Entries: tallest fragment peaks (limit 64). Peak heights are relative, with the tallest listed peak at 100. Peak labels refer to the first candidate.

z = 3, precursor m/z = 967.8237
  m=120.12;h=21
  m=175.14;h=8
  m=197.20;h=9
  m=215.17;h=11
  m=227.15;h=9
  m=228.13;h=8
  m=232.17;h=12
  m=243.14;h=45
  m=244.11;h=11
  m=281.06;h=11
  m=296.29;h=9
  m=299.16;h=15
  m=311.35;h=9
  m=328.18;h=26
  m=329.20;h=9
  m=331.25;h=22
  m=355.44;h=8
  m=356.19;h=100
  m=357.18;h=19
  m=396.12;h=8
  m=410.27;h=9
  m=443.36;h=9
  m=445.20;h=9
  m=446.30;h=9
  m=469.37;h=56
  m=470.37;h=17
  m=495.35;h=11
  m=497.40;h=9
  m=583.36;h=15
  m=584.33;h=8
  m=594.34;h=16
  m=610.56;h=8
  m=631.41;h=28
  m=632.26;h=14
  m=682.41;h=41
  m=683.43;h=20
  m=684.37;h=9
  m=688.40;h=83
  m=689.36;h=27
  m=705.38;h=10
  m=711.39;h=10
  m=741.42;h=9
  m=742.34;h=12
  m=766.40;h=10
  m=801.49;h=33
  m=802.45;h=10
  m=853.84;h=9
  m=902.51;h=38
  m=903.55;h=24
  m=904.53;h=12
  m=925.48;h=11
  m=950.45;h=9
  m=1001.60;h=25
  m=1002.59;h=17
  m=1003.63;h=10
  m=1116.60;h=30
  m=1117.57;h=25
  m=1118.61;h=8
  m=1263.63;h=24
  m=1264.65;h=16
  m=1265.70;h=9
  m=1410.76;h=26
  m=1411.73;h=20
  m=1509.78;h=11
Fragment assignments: 120.12 (imm(F)); 175.14 (y1); 215.17 (a2 or y2-NH3); 232.17 (y2); 243.14 (b2); 328.18 (a3); 331.25 (y3); 356.19 (b3); 357.18 (b3 M+1); 446.30 (y4); 469.37 (b4); 470.37 (b4 M+1); 583.36 (b5); 631.41 (y6); 632.26 (y6 M+1); 682.41 (b6); 683.43 (b6 M+1); 688.40 (y7); 689.36 (y7 M+1); 766.40 (b7-NH3); 801.49 (y8); 802.45 (y8 M+1); 853.84 (y16(2+)); 902.51 (y9); 903.55 (y9 M+1); 1001.60 (y10); 1116.60 (y11); 1117.57 (y11 M+1); 1263.63 (y12); 1264.65 (y12 M+1); 1410.76 (y13); 1411.73 (y13 M+1); 1509.78 (y14)
Suggested sequence: (+42.01)-AEILNVTDPSNPVVFFDVTIGGQDVGR (firm, 99%)
Theoretical neutral mass: 2900.4556 Da; Intensity explained: 74%; Bonds covered: 19 of 26; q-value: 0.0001; Organism: Exaiptasia diaphana; Neutral mass: 2900.449 Da

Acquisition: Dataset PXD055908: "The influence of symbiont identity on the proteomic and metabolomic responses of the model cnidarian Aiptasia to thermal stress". Species sampled: Exaiptasia diaphana. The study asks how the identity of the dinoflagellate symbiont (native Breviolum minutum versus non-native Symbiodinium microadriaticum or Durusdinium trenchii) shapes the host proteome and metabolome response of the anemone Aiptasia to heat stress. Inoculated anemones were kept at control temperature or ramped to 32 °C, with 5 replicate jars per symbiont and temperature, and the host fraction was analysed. Enzyme: trypsin. Instrument: Orbitrap Fusion Lumos, HCD. Expect fragment mass errors of up to 0.5 m/z.